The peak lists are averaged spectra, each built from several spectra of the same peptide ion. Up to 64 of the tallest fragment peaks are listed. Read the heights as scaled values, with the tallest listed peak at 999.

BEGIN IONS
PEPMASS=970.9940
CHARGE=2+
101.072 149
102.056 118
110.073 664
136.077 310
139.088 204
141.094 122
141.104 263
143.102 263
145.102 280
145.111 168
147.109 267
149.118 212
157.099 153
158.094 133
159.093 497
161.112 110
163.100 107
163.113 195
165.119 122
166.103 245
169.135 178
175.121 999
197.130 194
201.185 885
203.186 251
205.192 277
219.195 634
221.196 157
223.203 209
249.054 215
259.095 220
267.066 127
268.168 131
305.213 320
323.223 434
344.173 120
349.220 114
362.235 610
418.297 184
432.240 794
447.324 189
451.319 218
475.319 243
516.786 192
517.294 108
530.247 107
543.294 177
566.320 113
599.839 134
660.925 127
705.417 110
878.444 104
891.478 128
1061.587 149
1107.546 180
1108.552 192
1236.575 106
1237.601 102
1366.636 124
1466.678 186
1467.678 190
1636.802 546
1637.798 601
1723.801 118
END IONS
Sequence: [iTRAQ8plex]-GLTEEGLGWFDAWR (99%)
Mods: an iTRAQ 8-plex tag on the N-terminus
Molecular formula: C83[13C]7H129N22[15N]O25
Theoretical neutral mass: 1939.9735 Da
Matched intensity: 33%
Bond coverage: 8 of 13
Protein: 2-oxo-tetronate isomerase (otnI, Q46891)
Taxon: Escherichia coli
Order not fixed by the main ion series: T3-E4, L7-G8, W9-D11, A12-W13
Explained peaks: 102.056 Imm-E; 158.094 y1-NH3; 159.093 Imm-W; 175.121 y1; 305.213 whole tag; 344.173 y2-NH3; 362.235 b1; 432.240 y3; 447.324 a2; 475.319 b2; 530.247 y4-NH3; 705.417 b4; 891.478 b6; 1061.587 b8; 1107.546 y9; 1108.552 y9 M+1; 1236.575 y10; 1466.678 y12; 1467.678 y12 M+1

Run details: The sample under study is from Escherichia coli. For these spectra the fragmentation method was HCD.